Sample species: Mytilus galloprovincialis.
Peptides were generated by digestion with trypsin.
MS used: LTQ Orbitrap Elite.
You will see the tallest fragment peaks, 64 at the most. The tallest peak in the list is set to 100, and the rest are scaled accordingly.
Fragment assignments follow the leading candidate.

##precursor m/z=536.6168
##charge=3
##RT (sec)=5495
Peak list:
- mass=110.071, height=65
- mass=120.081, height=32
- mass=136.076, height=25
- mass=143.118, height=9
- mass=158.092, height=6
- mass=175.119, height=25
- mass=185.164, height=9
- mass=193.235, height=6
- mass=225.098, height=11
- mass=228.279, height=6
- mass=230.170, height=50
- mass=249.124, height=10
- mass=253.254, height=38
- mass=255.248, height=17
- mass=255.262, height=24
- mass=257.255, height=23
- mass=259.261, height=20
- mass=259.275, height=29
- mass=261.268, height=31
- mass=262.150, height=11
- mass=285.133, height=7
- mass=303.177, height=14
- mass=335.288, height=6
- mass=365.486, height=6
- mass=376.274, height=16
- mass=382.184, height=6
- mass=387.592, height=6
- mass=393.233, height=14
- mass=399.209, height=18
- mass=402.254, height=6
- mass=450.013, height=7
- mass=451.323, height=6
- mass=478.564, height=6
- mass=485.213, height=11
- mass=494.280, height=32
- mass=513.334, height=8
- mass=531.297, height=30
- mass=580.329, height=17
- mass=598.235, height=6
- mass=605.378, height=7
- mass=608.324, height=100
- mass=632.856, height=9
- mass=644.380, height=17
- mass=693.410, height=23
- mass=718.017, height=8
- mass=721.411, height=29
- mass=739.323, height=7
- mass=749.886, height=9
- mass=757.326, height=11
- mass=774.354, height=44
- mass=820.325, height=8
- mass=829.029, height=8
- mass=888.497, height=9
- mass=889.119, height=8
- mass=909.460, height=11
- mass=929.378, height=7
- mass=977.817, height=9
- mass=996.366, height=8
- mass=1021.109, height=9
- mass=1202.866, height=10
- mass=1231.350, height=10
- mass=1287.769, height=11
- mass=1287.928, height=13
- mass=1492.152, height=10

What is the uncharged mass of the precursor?
1606.829 Da; that is (m/z − 1.00728) times 3.

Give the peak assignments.
110.07 = immonium H | 136.08 = immonium Y | 158.09 = y1-NH3 | 175.12 = y1 | 230.17 = intact tag | 262.15 = y2 | 382.18 = y3-NH3 | 393.23 = b1 | 399.21 = y3 | 494.28 = b2 | 580.33 = a3 | 608.32 = b3 | 693.41 = a4 | 721.41 = b4 | 757.33 = y6-NH3 | 774.35 = y6

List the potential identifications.
[TMT6plex]-YTNILPYDHSR
Estimated confidence: 99%

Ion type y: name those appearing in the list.
y1, y2, y3 and y6.